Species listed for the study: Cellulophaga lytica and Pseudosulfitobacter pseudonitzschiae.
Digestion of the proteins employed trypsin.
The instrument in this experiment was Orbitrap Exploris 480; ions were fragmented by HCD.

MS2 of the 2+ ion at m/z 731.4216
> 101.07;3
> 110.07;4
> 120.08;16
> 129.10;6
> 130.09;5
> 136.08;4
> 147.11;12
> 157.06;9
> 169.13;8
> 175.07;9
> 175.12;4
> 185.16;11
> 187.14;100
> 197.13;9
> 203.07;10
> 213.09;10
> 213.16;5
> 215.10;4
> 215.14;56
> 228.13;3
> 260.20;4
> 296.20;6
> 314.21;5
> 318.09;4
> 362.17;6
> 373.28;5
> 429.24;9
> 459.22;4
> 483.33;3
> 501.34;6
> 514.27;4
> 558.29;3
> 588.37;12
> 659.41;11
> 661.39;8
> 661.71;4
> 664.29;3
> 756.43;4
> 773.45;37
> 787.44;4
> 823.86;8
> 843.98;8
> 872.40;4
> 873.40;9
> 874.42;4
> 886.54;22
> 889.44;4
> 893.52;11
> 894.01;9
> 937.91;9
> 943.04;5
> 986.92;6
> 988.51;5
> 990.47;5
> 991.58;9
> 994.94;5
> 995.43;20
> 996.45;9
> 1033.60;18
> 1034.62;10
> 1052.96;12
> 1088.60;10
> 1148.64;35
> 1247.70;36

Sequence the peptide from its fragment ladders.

Neutral precursor mass: 1460.829 Da, from m/z 731.4216 at charge 2+.

Starting from water plus a proton (19.018), the y series reads from the C-terminus:
y1 147.11: +128.09 = K
y2 260.20: +113.09 = L/I
y3 373.28: +113.08 = L/I
y4 501.34: +128.06 = Q
y5 588.37: +87.03 = S
y6 659.41: +71.04 = A
y7 773.45: +114.04 = N
y8 886.54: +113.09 = L/I
y9 1033.60: +147.06 = F
y10 1148.64: +115.04 = D
y11 1247.70: +99.06 = V
From the final y ion to the whole peptide (MH+): 214.14 = a gap (could be L/I + T, in either order)

b ions read from the N-terminal end; the starting point is a proton (1.007):
b2 215.14: +214.13 = a gap (could be L/I + T, in either order)
b3 314.21: +99.07 = V
b4 429.24: +115.03 = D

What the steps support is [214.13 Da]VDFLNASQLLK; they leave the rest open. L stands for leucine or isoleucine, which have the same mass.

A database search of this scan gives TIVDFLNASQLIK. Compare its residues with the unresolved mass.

TI weighs 214.132, for the gap of 214.13.
Total: 1460.824 Da calculated, 1460.829 Da from the precursor.

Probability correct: 99%
What each peak is: 101.07 [imm(Q)], 120.08 [imm(F)], 129.10 [y1-H2O], 130.09 [y1-NH3], 147.11 [y1], 185.16 [IV-CO internal], 187.14 [a2], 197.13 [b2-H2O], 213.16 [IV internal], 215.10 [VD internal], 215.14 [b2], 228.13 [LN internal], 260.20 [y2], 296.20 [b3-H2O], 314.21 [b3], 362.17 [VDF internal], 373.28 [y3], 429.24 [b4], 483.33 [y4-H2O], 501.34 [y4], 558.29 [b5-H2O], 588.37 [y5], 659.41 [y6], 756.43 [y7-NH3], 773.45 [y7], 886.54 [y8], 1033.60 [y9], 1148.64 [y10], 1247.70 [y11]